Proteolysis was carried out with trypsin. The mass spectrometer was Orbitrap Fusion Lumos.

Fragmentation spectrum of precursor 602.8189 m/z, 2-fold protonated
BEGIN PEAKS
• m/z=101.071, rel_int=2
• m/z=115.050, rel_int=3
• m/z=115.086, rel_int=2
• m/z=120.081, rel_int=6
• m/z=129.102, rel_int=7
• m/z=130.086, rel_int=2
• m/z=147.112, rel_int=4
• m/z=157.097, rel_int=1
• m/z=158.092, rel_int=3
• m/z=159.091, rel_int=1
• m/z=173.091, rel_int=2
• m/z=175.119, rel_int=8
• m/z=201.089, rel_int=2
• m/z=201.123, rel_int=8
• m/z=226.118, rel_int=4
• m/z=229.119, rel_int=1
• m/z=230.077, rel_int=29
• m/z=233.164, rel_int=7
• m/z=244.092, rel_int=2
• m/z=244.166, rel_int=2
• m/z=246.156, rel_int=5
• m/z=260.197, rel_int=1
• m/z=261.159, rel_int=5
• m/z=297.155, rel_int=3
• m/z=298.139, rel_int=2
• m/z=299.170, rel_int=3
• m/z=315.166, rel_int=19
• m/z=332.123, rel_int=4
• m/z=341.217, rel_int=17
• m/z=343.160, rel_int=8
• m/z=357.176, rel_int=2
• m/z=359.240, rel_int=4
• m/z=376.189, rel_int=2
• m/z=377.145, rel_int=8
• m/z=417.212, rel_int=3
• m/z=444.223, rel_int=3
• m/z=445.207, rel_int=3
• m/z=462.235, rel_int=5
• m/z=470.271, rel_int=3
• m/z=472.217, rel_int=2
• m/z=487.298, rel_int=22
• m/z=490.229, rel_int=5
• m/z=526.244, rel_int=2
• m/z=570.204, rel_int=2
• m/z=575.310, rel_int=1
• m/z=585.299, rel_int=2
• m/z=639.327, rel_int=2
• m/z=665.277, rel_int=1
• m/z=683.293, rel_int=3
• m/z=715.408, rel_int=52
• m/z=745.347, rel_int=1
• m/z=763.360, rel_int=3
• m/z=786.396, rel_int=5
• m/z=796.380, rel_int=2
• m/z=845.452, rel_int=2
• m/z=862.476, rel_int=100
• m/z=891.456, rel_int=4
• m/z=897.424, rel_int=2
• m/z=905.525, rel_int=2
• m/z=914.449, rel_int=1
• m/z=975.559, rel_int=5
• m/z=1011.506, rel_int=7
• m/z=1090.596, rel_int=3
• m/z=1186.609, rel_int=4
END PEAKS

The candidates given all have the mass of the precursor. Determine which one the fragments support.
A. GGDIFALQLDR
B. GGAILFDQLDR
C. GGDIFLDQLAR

C, i.e. GGDIFLDQLAR. A count of matched b and y ions gives 9 for A, 4 for B and 12 for C.

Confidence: 99%
Fragment ions: 101.071 -> immonium Q | 115.050 -> b2 | 120.081 -> immonium F | 158.092 -> y1-NH3 | 175.119 -> y1 | 201.123 -> int(DI-CO) | 229.119 -> int(DI) | 230.077 -> b3 | 233.164 -> int(IF-CO) | 244.092 -> int(DQ) | 246.156 -> y2 | 261.159 -> int(IF) | 315.166 -> a4 | 343.160 -> b4 | 357.176 -> int(LDQ) | 359.240 -> y3 | 376.189 -> int(DIF) | 462.235 -> a5 | 470.271 -> y4-NH3 | 472.217 -> b5-H2O | 487.298 -> y4 | 490.229 -> b5 | 585.299 -> b6-H2O | 715.408 -> y6 | 845.452 -> y7-NH3 | 862.476 -> y7 | 975.559 -> y8 | 1090.596 -> y9